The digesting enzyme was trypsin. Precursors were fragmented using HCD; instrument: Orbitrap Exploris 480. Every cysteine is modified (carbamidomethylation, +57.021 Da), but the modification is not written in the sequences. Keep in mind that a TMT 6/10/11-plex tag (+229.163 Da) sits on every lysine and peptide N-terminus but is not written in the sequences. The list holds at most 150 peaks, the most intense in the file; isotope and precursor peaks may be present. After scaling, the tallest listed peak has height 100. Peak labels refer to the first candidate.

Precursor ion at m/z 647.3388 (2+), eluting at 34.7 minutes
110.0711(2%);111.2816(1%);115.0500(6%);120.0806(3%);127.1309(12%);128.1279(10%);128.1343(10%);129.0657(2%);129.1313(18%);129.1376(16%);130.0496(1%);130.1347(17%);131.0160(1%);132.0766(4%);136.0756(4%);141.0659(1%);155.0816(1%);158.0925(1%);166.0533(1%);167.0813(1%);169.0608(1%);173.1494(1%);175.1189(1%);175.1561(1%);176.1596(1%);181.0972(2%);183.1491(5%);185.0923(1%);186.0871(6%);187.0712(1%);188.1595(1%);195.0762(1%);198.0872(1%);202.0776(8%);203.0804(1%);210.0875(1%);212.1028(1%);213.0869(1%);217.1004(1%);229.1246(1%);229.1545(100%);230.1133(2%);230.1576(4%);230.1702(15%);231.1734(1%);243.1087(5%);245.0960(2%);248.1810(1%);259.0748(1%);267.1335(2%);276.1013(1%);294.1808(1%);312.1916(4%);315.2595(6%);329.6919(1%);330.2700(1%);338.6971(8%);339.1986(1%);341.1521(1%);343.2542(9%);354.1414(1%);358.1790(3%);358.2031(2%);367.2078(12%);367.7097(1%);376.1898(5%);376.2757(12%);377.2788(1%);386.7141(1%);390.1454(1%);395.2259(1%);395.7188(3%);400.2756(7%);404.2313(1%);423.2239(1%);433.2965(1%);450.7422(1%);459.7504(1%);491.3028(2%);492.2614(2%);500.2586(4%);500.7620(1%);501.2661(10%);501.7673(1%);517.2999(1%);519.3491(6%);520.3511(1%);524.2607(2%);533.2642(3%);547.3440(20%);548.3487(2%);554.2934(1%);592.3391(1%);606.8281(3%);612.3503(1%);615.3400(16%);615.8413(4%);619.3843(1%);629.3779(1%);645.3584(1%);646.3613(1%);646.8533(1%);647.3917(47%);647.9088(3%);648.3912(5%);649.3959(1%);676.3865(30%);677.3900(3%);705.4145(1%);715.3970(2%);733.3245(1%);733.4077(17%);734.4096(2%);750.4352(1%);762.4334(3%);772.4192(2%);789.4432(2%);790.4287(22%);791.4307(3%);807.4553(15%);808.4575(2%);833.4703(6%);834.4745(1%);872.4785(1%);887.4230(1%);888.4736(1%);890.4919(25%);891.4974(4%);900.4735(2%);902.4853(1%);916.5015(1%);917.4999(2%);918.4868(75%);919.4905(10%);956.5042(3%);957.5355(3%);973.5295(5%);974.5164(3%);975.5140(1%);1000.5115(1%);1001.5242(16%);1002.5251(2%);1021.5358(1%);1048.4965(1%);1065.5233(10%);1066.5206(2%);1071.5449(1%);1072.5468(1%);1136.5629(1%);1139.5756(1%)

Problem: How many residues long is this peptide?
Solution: Peptide length = 10 residues.

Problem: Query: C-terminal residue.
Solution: Leucine or isoleucine, symbol L/I.

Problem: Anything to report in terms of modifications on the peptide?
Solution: Affirmative: oxidation on M8.

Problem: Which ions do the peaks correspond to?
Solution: 115.0500 -> int. GG | 120.0806 -> Imm-F | 127.1309 -> tag reporter | 128.1279 -> tag reporter | 128.1343 -> tag reporter | 129.1313 -> tag reporter | 129.1376 -> tag reporter | 130.1347 -> tag reporter | 158.0925 -> int. GQ-CO | 169.0608 -> int. EG-H2O | 186.0871 -> int. GQ | 187.0712 -> int. EG | 217.1004 -> int. M(ox)P-CO | 229.1545 -> y2 | 230.1576 -> y2+i | 230.1702 -> whole tag | 231.1734 -> whole tag+i | 243.1087 -> int. GGQ | 245.0960 -> int. M(ox)P | 276.1013 -> int. QM(ox) | 312.1916 -> y3-CH4SO | 315.2595 -> a1 | 343.2542 -> b1 | 358.1790 -> y3-H2O | 376.1898 -> y3 | 390.1454 -> int. GGQM(ox) | 400.2756 -> b2 | 519.3491 -> a3 | 520.3511 -> a3+i | 547.3440 -> b3 | 548.3487 -> b3+i | 554.2934 -> y6-CH4SO | 615.3400 -> precursor-CH4SO(2+) | 615.8413 -> precursor-CH4SO(2+)+i | 648.3912 -> a4 | 649.3959 -> a4+i | 676.3865 -> b4 | 677.3900 -> b4+i | 705.4145 -> a5 | 715.3970 -> b5-H2O | 733.4077 -> b5 | 734.4096 -> b5+i | 762.4334 -> a6 | 772.4192 -> b6-H2O | 790.4287 -> b6 | 791.4307 -> b6+i | 887.4230 -> y9-CH4SO | 890.4919 -> a7 | 891.4974 -> a7+i | 900.4735 -> b7-H2O | 918.4868 -> b7 | 919.4905 -> b7+i | 1001.5242 -> b8-CH4SO | 1002.5251 -> b8-CH4SO+i | 1048.4965 -> b8-NH3 | 1065.5233 -> b8 | 1066.5206 -> b8+i

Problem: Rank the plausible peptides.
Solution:
* IGFEGGQM(ox)PL, 99%